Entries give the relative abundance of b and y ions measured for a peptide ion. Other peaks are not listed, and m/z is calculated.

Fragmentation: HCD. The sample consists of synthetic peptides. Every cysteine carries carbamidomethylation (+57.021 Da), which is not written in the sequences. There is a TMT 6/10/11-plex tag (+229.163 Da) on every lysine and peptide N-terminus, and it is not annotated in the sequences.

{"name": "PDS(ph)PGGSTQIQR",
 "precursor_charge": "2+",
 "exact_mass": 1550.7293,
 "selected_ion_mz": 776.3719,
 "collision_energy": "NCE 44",
 "peakList": [[175.12, 75.0, "y1"], [303.18, 11.0, "y2"], [327.22, 4.0, "b1"], [416.26, 11.0, "y3"], [442.25, 100.0, "b2"], [544.32, 7.0, "y4"], [645.37, 4.0, "y5"], [732.40, 5.0, "y6"], [789.42, 7.0, "y7"], [820.34, 4.0, "b6"], [846.44, 4.0, "y8"], [943.50, 50.0, "y9"]]}

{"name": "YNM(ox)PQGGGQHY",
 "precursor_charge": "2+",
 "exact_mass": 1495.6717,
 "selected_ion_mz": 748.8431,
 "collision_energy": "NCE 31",
 "peakList": [[319.14, 100.0, "y2"], [393.23, 15.4, "b1"], [447.20, 3.1, "y3"], [504.22, 7.7, "y4"], [507.28, 26.1, "b2"], [561.24, 10.8, "y5"], [618.26, 24.6, "y6"], [654.31, 44.6, "b3"], [658.31, 40.0, "b10++"], [746.32, 1.5, "y7"], [843.37, 27.7, "y8"], [879.42, 20.0, "b5"], [936.44, 7.7, "b6"], [990.41, 1.5, "y9"], [993.47, 7.7, "b7"], [1050.49, 16.9, "b8"], [1104.45, 3.1, "y10"], [1178.55, 58.4, "b9"]]}

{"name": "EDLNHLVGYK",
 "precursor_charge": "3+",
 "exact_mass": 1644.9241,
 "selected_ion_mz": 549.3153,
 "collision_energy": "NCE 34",
 "peakList": [[376.28, 11.0, "y1"], [419.72, 100.0, "b5++"], [473.29, 3.0, "y6++"], [474.24, 8.0, "b2"], [476.26, 26.0, "b6++"], [525.79, 8.0, "b7++"], [539.34, 10.0, "y2"], [554.30, 3.0, "b8++"], [587.32, 5.0, "b3"], [596.36, 60.0, "y3"], [695.43, 69.0, "y4"], [701.37, 64.0, "b4"], [808.51, 12.0, "y5"], [838.43, 11.0, "b5"]]}

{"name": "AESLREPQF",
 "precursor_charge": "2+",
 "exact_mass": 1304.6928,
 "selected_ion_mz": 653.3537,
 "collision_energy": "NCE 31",
 "peakList": [[166.09, 4.6, "y1"], [294.14, 6.2, "y2"], [301.21, 20.0, "b1"], [391.20, 55.4, "y3"], [393.74, 35.4, "b5++"], [430.25, 33.8, "b2"], [458.26, 100.0, "b6++"], [506.78, 13.8, "b7++"], [517.28, 18.5, "b3"], [520.24, 4.6, "y4"], [570.81, 72.3, "b8++"], [630.37, 36.9, "b4"], [676.34, 9.2, "y5"], [786.47, 10.8, "b5"], [789.43, 9.2, "y6"], [876.46, 53.9, "y7"], [915.51, 16.9, "b6"], [1005.50, 38.5, "y8"], [1140.62, 3.1, "b8"]]}

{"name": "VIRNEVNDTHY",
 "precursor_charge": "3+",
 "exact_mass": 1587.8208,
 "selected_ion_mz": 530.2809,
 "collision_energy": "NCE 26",
 "peakList": [[182.08, 5.0, "y1"], [299.72, 1.0, "b3++"], [319.14, 10.0, "y2"], [420.19, 17.0, "y3"], [421.26, 3.0, "b5++"], [470.79, 2.0, "b6++"], [527.81, 3.0, "b7++"], [585.33, 100.0, "b8++"], [635.85, 83.0, "b9++"], [649.26, 4.0, "y5"], [704.38, 18.0, "b10++"], [748.33, 2.0, "y6"]]}

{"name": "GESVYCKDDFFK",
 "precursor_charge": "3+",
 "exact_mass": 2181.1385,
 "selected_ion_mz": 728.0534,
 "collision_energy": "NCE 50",
 "peakList": [[287.19, 35.0, "b1"], [376.28, 36.0, "y1"], [416.23, 73.0, "b2"], [503.27, 100.0, "b3"], [523.34, 18.0, "y2"], [602.33, 43.0, "b4"], [670.41, 13.0, "y3"], [699.36, 2.0, "b8++"], [756.87, 3.0, "b9++"], [765.40, 17.0, "b5"], [785.44, 7.0, "y4"], [900.47, 3.0, "y5"], [925.43, 5.0, "b6"]]}

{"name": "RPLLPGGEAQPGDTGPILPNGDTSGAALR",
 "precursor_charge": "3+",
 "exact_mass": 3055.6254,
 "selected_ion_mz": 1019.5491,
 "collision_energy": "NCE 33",
 "peakList": [[175.12, 6.0, "y1"], [386.27, 6.0, "b1"], [525.32, 15.0, "b8++"], [529.76, 13.0, "y11++"], [560.84, 14.0, "b9++"], [574.33, 5.0, "y6"], [624.87, 33.0, "b10++"], [675.38, 18.0, "y7"], [709.49, 12.0, "b4"], [759.42, 33.0, "b13++"], [809.94, 9.0, "b14++"], [838.45, 26.0, "b15++"], [847.43, 7.0, "y9"], [886.98, 11.0, "b16++"], [904.96, 6.0, "y19++"], [943.52, 26.0, "b17++"], [961.47, 9.0, "y10"], [1000.06, 14.0, "b18++"], [1058.52, 100.0, "y11"], [1120.67, 6.0, "b9"], [1171.61, 18.0, "y12"], [1248.73, 33.0, "b10"], [1381.74, 11.0, "y14"], [1539.81, 5.0, "y16"]]}

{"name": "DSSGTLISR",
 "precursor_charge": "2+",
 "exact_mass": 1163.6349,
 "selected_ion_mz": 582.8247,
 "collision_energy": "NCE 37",
 "peakList": [[175.12, 56.0, "y1"], [262.15, 11.0, "y2"], [345.20, 42.0, "b1"], [375.24, 6.0, "y3"], [432.23, 9.0, "b2"], [488.32, 5.0, "y4"], [519.26, 9.0, "b3"], [576.28, 18.0, "b4"], [589.37, 4.0, "y5"], [646.39, 8.0, "y6"], [677.33, 95.0, "b5"], [733.42, 14.0, "y7"], [790.41, 94.0, "b6"], [820.45, 100.0, "y8"], [903.50, 22.0, "b7"], [990.53, 20.0, "b8"]]}